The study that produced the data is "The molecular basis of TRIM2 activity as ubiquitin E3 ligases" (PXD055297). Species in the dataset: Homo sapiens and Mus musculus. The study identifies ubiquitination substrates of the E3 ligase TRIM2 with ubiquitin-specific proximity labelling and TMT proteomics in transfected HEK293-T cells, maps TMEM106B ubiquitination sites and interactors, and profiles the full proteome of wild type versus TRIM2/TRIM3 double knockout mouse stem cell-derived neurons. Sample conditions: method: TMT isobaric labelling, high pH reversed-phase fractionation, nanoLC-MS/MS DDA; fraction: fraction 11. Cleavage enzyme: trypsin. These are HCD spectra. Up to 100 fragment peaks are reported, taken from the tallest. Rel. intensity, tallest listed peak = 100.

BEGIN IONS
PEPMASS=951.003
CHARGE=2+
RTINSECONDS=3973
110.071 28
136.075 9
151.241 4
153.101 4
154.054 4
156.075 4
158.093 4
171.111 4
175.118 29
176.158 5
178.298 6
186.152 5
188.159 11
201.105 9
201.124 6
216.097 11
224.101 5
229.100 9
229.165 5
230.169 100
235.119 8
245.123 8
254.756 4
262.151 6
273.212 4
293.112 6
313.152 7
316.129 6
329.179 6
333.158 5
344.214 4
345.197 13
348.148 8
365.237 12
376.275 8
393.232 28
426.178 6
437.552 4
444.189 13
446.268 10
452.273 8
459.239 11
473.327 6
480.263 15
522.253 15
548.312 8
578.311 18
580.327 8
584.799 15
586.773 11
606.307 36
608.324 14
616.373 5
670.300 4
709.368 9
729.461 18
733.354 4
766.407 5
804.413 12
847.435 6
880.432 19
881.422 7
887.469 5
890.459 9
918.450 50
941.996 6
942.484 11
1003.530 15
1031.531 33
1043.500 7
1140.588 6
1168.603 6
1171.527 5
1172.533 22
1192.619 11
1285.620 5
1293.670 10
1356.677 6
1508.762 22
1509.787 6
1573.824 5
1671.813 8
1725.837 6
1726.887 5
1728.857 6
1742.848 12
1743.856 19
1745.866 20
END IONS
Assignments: 175.12 -> y1; 262.15 -> y2; 446.27 -> y4; 616.37 -> y6; 729.46 -> y7; 365.24 -> y7^2; 1192.62 -> y11; 1293.67 -> y12; 1508.76 -> y14; 393.23 -> b1; 480.26 -> b2; 608.32 -> b3; 709.37 -> b4; 766.41 -> b5; 880.43 -> b6; 1043.50 -> b7; 1172.53 -> b8; 1285.62 -> b9; 1356.68 -> b10; 1726.89 -> b14; 158.09 -> y1-NH3; 245.12 -> y2-NH3; 452.27 -> a2; 580.33 -> a3; 942.00 -> parent-H2O^2; 942.48 -> parent-NH3^2; 136.08 -> imm(Y); 230.17 -> cleaved tag
Best match: [+229.1629]-YSQTGNYELAVALSR
Confidence in the match: firm, 99%
Mods: a TMT 6/10/11-plex tag on the N-terminus
Matched intensity: 41%
Bonds covered: 13 of 14
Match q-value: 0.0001
Precursor neutral mass: 1899.991 Da